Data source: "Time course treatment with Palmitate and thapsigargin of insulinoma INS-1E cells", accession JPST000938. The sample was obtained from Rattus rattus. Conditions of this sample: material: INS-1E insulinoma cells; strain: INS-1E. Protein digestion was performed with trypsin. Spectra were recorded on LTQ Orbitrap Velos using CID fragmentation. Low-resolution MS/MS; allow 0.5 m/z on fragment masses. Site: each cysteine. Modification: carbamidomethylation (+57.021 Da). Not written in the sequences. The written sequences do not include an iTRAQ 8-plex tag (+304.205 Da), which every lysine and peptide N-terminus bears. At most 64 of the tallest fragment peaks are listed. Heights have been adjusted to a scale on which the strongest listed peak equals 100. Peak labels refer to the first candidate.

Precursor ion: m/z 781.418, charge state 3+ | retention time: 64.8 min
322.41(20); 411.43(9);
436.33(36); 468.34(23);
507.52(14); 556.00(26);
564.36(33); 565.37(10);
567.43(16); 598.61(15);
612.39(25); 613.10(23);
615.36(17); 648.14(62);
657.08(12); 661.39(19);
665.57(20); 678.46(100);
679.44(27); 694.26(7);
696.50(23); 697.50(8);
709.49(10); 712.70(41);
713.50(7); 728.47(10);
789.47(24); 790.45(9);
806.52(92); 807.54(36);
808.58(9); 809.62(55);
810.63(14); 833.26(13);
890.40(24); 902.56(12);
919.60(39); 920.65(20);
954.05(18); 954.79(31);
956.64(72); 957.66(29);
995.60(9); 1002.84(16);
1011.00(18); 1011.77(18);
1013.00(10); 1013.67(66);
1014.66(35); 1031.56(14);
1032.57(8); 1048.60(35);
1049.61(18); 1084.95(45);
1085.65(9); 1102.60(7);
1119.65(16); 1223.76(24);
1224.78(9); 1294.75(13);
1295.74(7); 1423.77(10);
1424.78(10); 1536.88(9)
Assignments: {"y2": 322.41, "y3": 436.33, "y4": 564.36, "y5": 678.46, "y6": 806.52, "y7": 919.60, "y8": 1048.60, "y9": 1119.65, "y11^2+": 665.57, "y12^2+": 694.26, "b1": 468.34, "b2": 567.43, "b3": 696.50, "b4": 809.62, "b5": 956.64, "b6": 1013.67, "b6^2+": 507.52, "b8": 1223.76, "b8^2+": 612.39, "b9": 1294.75, "b9^2+": 648.14, "b10": 1423.77, "b10^2+": 712.70, "b11": 1536.88, "b12^2+": 833.26, "b13^2+": 890.40, "b14^2+": 954.05, "b15^2+": 1011.00, "b16^2+": 1084.95, "y5-NH3": 661.39, "y6-NH3": 789.47, "y7-NH3": 902.56, "y8-NH3": 1031.56, "y9-NH3": 1102.60, "b6-H2O": 995.60, "y4 13C": 565.37, "y5 13C": 679.44, "b3 13C": 697.50, "y6-NH3 13C": 790.45, "y6 13C": 807.54, "b4 13C": 810.63, "y7 13C": 920.65, "b5 13C": 957.66, "b6 13C": 1014.66, "y8-NH3 13C": 1032.57, "y8 13C": 1049.61, "b8 13C": 1224.78, "b9 13C": 1295.74, "b10 13C": 1424.78}
Best match: YVEIFGPLAELQNQNFR
Conf.: firm, 99%
Modified residues: only the fixed ones
Molecular formula: C101[13C]7H164N27[15N]O30
Intensity explained: 85%
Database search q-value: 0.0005
Source protein: Sterile alpha motif domain containing 9 (Samd9, A0A0G2JVW6)
Location: 1308-1324
Neutral mass: 2341.232 Da
Residues whose order the peaks leave open: P7-L8